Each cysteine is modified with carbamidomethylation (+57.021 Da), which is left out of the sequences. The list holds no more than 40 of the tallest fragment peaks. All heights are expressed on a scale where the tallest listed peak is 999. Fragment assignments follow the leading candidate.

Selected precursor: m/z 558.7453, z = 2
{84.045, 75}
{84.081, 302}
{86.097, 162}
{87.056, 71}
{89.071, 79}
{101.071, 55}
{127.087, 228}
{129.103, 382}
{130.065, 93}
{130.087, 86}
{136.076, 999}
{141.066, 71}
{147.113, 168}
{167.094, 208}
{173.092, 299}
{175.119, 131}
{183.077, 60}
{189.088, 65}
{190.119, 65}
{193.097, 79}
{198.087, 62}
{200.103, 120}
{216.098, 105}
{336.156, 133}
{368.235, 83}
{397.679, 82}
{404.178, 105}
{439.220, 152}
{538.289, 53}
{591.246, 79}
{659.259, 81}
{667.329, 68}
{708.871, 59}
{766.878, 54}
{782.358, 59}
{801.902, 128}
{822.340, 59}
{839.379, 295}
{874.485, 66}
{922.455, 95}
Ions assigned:
147.113: y1 +K
439.220: y3 +YE
538.289: y4 +V
667.329: y5 +E
782.358: y6 +D
839.379: y7 +G
129.103: y1-H2O
130.087: y1-NH3
87.056: a2
84.045: Imm-E-H2O
84.081: Imm-K-NH3
136.076: Imm-Y
Best match: GGYGDEVYEK
Estimated probability: 99%
Mods: none | Error: -1.0 ppm | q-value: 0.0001 | Source protein: dTMP kinase (TGGT1_306970, A0A125YT90) | Stretches of unproven order: G1-Y3, Y8-E9

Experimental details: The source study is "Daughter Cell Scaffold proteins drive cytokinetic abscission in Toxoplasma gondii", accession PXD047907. Origin (species): Toxoplasma gondii GT1. The sample: material: tachyzoites. Proteins were digested with trypsin. Run on Q Exactive.